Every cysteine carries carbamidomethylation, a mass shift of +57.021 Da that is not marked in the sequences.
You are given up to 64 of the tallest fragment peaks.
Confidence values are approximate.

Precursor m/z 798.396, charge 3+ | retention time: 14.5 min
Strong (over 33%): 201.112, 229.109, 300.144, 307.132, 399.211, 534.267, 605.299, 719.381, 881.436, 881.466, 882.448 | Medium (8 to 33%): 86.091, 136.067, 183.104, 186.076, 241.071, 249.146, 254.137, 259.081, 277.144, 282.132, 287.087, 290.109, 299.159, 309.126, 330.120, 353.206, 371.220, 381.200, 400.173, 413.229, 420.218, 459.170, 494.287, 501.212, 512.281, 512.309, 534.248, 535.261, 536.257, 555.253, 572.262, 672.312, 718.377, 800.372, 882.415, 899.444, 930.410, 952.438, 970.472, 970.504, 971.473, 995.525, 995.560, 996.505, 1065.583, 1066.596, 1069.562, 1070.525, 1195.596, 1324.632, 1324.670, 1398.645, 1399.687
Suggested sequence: unassigned

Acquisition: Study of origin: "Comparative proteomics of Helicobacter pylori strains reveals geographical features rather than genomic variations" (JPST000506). Sample conditions: organism: Helicobacter pylori. Proteolysis: trypsin.